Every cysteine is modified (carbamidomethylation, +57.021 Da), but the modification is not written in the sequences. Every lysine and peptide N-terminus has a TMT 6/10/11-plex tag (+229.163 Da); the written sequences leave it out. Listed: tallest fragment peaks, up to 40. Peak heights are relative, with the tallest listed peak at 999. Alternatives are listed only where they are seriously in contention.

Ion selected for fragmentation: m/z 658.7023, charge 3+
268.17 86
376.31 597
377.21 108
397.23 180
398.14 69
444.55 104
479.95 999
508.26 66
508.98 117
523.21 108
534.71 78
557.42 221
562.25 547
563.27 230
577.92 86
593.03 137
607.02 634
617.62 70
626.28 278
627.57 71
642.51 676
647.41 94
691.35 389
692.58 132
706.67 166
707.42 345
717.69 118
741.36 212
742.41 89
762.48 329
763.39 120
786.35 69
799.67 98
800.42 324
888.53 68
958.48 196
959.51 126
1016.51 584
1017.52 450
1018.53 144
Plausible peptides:
1) WPIDFQPVAEWK - very high
Modifications: only the fixed ones; Calculated mass: 1973.0817 Da; Protein match: Uncharacterized protein (PAPYR_6421, A0ABQ8UMB6)
Ion assignments: y1 (376.31) | y1 iso1 (377.21) | y6++ (479.95) | b6++ (508.98) | y7-H2O++ (534.71) | b7++ (557.42) | y2 (562.25) | y2 iso1 (563.27) | b8++ (607.02) | y8++ (617.62) | b3 (626.28) | b9++ (642.51) | y3 (691.35) | b10++ (706.67) | b4 (741.36) | b4 iso1 (742.41) | y4 (762.48) | y4 iso1 (763.39) | b5 (888.53) | y6 (958.48) | y6 iso1 (959.51) | b6 (1016.51) | b6 iso1 (1017.52)

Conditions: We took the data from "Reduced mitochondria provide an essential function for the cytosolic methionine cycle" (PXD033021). This one is from Paratrimastix pyriformis. The sample: material: cells; tmt channels: differential centrifugation subcellular fractions (LOPIT). Peptides were generated by digestion with trypsin. Precursors were fragmented using CID; instrument: Orbitrap Fusion. Expect fragment mass errors of up to 0.5 m/z.